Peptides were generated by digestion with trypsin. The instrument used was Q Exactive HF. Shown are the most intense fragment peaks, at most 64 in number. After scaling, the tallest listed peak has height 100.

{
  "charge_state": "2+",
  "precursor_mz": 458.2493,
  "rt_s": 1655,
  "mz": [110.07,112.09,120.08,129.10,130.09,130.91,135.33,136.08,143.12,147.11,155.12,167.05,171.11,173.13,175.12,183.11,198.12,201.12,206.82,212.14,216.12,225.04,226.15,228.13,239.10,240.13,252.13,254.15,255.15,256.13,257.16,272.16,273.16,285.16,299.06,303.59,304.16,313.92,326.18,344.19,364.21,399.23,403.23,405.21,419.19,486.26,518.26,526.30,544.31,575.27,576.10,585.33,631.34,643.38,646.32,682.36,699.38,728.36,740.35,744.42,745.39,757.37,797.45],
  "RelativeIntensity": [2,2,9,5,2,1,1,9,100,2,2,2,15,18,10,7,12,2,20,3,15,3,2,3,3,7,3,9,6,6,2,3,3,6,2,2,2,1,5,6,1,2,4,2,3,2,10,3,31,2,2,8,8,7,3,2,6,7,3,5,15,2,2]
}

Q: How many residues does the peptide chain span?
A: 8 residues.

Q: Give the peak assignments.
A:
  175.12 y1 +R
  304.16 y2 +E
  646.32 y5 +EVN
  745.39 y6 +V
  171.11 b2 +AV
  399.23 b4 +VE
  728.36 y6-17
  143.12 a2
  112.09 imm. R-17

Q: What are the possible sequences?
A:
#1 AVVEVNER, very likely

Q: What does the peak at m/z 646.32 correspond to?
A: m/z 646.32: y5, the last 5 residues (EVNER), charge 1+.

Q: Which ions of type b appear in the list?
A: b2 and b4.

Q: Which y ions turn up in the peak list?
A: y1, y2, y5 and y6.

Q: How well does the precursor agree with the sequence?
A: Compared with the calculated m/z (458.2483), the error amounts to +2.1 ppm.